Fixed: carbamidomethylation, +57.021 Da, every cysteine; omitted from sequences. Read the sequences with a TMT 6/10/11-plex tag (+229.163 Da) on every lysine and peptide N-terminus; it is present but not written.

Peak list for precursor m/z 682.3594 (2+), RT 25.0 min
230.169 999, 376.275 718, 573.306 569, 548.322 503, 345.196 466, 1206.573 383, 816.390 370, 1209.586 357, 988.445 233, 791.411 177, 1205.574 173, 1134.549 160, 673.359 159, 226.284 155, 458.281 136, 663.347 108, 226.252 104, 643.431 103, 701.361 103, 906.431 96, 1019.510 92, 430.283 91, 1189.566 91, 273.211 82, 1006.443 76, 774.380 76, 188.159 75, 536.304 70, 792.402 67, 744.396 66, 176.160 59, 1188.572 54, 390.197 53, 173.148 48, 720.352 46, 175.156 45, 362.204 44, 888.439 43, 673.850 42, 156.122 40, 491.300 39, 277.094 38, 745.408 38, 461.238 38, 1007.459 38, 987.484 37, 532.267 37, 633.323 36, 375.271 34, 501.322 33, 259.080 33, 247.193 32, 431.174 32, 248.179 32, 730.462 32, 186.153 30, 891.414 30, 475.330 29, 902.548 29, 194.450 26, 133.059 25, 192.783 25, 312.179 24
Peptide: DLDQDGDK (confidence 99%)
Modifications: only the fixed ones
Formula: C51[13C]8H96N12[15N]2O22
Calculated monoisotopic mass: 1362.7033 Da
Intensity explained: 62%
Bonds covered: 7 of 7
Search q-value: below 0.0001
Source protein: 45 kDa calcium-binding protein (SDF4, Q9BRK5)
Position in protein: 244-251
Precursor neutral mass: 1362.704 Da
Stretches of unproven order: none
Matched peaks:
| m/z | ion |
|---|---|
| 230.17 | cleaved tag |
| 345.20 | b1+ |
| 376.28 | y1+ |
| 430.28 | a2+ |
| 458.28 | b2+ |
| 491.30 | y2+ |
| 548.32 | y3+ |
| 573.31 | b3+ |
| 663.35 | y4+ |
| 673.36 | precursor-H2O++ |
| 673.85 | precursor-NH3++ |
| 701.36 | b4+ |
| 774.38 | y5-NH3+ |
| 791.41 | y5+ |
| 816.39 | b5+ |
| 906.43 | y6+ |
| 988.45 | b7+ |
| 1019.51 | y7+ |

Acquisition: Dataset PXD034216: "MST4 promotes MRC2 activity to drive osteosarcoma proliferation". Sample organism: Homo sapiens. The sample: strain: SaOS-2; material: osteosarcoma cells; tmt mix: MST4 overexpression and empty vector control, three replicates each. Enzyme used for proteolysis: trypsin. The mass spectrometer used was Orbitrap Fusion, with HCD as the fragmentation method.